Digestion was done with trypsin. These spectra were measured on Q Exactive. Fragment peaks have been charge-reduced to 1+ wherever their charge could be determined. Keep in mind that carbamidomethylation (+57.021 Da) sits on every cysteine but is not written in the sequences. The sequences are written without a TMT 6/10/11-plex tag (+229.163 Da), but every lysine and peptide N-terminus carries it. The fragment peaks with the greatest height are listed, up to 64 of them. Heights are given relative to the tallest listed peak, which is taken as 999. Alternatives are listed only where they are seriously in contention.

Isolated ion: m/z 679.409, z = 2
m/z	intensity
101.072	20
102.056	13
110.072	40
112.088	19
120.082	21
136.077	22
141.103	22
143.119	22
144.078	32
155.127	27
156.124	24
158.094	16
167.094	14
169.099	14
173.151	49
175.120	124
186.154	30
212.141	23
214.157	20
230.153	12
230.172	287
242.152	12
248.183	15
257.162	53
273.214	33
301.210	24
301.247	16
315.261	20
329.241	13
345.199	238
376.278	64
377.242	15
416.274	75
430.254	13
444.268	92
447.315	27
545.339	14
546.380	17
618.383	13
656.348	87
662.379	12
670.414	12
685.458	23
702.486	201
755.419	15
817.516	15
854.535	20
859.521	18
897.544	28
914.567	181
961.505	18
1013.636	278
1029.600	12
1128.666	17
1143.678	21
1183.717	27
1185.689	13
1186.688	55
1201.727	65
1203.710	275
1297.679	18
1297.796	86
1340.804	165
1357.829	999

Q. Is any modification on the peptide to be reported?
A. No, there is none to report.

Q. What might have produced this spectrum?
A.
  DVPDVAKR, probable

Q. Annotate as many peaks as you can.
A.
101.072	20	?
102.056	13	?
110.072	40	?
112.088	19	imm(R-NH3)
120.082	21	?
136.077	22	?
141.103	22	?
143.119	22	?
144.078	32	?
155.127	27	?
156.124	24	?
158.094	16	y1-NH3
167.094	14	?
169.099	14	?
173.151	49	?
175.120	124	y1
186.154	30	?
212.141	23	?
214.157	20	?
230.153	12	?
230.172	287	intact tag
242.152	12	?
248.183	15	?
257.162	53	?
273.214	33	?
301.210	24	?
301.247	16	?
315.261	20	?
329.241	13	?
345.199	238	b1
376.278	64	?
377.242	15	?
416.274	75	a2
430.254	13	?
444.268	92	b2
447.315	27	?
545.339	14	?
546.380	17	?
618.383	13	?
656.348	87	b4
662.379	12	?
670.414	12	precursor-H2O^2
685.458	23	y4-NH3
702.486	201	y4
755.419	15	b5
817.516	15	y5
854.535	20	?
859.521	18	?
897.544	28	y6-NH3
914.567	181	y6
961.505	18	?
1013.636	278	y7
1029.600	12	?
1128.666	17	?
1143.678	21	?
1183.717	27	b7
1185.689	13	?
1186.688	55	?
1201.727	65	?
1203.710	275	?
1297.679	18	?
1297.796	86	?
1340.804	165	?
1357.829	999	precursor

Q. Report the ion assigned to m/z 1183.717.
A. The ion observed at m/z 1183.717 is b7. It represents the first 7 residues (DVPDVAK), charge 1+.